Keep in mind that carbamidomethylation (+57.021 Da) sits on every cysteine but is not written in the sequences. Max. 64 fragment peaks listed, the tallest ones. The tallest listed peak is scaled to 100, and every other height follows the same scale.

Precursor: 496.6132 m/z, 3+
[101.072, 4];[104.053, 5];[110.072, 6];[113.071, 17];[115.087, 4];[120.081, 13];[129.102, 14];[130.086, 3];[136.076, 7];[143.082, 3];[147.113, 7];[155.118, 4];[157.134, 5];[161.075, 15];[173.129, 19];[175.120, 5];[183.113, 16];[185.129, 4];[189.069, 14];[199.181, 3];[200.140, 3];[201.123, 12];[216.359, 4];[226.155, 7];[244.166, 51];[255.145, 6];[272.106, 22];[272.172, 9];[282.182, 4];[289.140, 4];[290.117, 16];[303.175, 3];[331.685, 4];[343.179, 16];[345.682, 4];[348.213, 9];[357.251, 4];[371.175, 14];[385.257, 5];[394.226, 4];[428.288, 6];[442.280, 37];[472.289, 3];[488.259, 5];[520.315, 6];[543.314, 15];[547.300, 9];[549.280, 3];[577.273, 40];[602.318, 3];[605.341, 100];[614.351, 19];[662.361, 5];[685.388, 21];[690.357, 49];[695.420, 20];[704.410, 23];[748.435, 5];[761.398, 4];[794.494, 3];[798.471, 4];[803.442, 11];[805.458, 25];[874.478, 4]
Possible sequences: {"TVSRVAAPSLPDFK": 0.90}
Modifications: none | Chemical formula: C67H110N18O20 | Calculated monoisotopic mass: 1486.8144 Da | Error: +2.3 ppm | Matched intensity: 21% | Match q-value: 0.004 | Protein's organism: Mus musculus | Order taken from the database: T1-V2, S3-V5, P8-F13
Fragment assignments: {"b7": 685.388, "b6": 614.351, "a2": 173.129, "b2-18": 183.113, "b5": 543.314, "y1-18": 129.102, "imm. F": 120.081, "b2": 201.123, "y7": 803.442, "y1": 147.113, "y4-18": 488.259, "b13-18^2": 662.361, "y8": 874.478, "y1-17": 130.086, "y5-17": 602.318}
Likely interfering peptide: GMTVYGLPR, 2+, precursor 497.26. Ions: y1 175.120, b2 189.069, y2 272.172, b3 290.117, y3 385.257, y4 442.280, y5 605.341, y6 704.410, y7 805.458

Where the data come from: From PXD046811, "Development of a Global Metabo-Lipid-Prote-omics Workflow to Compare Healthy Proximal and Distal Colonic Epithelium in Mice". Organism of origin: Mus musculus. The sample: genotype: wild type; health: healthy. The proteins had been digested by trypsin. Mass spectrometer: Q Exactive HF-X. Fragmentation method: HCD.